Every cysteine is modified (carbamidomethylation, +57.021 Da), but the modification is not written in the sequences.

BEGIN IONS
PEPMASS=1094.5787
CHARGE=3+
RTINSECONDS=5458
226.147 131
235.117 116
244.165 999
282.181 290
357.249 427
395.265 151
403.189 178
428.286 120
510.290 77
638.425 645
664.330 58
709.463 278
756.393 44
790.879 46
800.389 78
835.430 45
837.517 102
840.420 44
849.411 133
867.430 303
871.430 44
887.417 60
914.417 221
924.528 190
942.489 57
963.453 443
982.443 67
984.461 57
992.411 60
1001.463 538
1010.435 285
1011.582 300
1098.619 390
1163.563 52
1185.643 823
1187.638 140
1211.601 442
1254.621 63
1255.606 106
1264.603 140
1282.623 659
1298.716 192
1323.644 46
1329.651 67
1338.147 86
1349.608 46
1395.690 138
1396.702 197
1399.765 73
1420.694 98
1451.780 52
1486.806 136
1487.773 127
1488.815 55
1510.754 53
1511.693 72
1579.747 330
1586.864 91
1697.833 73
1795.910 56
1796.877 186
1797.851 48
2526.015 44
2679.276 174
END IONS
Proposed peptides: {"KAVYSDSYSPIALDSVVSTLSSSSQAPLALPK": 0.99}
Formula: C146H237N35O50; Calculated mass: 3280.7079 Da; Intensity explained: 67%; Cleavages seen: 19 of 31; Neutral mass: 3280.714 Da
Peak annotations:
* 244.165 = y2
* 1185.643 = y12
* 1282.623 = b12
* 638.425 = y6
* 1001.463 = b9
* 1211.601 = b11
* 357.249 = y3
* 1098.619 = y11
* 1579.747 = b15-H2O
* 1011.582 = y10
* 282.181 = b3-NH3
* 709.463 = y7
* 914.417 = b8
* 1396.702 = b13 13C
* 1298.716 = y13
* 395.265 = int. PIAL
* 1264.603 = b12-H2O
* 1395.690 = b13
* 1486.806 = y15
* 428.286 = y4
* 837.517 = y8
* 510.290 = int. PIALD
* 1399.765 = y14
* 664.330 = b6
* 1795.910 = b17
* 1510.754 = b14
* 790.879 = b15-NH3^2+
* 840.420 = b16-NH3^2+

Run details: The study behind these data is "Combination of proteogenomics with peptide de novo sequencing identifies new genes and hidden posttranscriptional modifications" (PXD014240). Source organism: Sordaria macrospora. The sample: strain: R19027 (wild type); genotype: wild type; genome: PRJNA391581; material: mycelium; time: 7 days; medium: BMM liquid medium; method: trypsin digestion, pH 8. Protein digestion was performed with trypsin.